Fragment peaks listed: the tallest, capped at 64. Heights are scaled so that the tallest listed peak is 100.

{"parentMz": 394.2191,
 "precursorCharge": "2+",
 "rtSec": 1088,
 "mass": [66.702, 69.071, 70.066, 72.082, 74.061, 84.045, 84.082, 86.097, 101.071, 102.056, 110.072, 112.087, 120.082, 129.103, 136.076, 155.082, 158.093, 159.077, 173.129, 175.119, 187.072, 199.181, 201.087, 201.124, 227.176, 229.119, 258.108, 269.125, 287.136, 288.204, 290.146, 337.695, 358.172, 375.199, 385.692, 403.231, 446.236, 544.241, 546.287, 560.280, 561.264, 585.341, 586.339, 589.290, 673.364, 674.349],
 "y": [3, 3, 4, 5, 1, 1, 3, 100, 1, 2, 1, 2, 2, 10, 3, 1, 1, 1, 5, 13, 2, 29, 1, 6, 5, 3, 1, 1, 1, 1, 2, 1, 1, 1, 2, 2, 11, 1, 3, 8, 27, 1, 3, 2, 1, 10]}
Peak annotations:
84.045  Imm-E-H2O
86.097  Imm-L/I
102.056  Imm-E
112.087  Imm-R-NH3
158.093  y1-NH3
159.077  internal-DA-CO
175.119  y1
187.072  internal-DA
199.181  a2
201.087  internal-AE
201.124  internal-LD-CO
227.176  b2
229.119  internal-LD
258.108  internal-DAA
287.136  y2-NH3
358.172  y3-NH3
375.199  y3
446.236  y4
544.241  y5-NH3
561.264  y5
674.349  y6
ID: ILDAAER
Confidence: high
Error: +0.1 ppm
Matched intensity: 76%
Bond coverage: 5 of 6
Measured neutral mass: 786.424 Da

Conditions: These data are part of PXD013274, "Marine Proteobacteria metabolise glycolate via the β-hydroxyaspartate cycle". Species of origin: Paracoccus denitrificans PD1222. The sample: strain: PD1222; material: cells; time: mid-exponential phase; extract: SDS lysate, tryptic peptides (SP3). Enzyme: trypsin. Run on Q Exactive.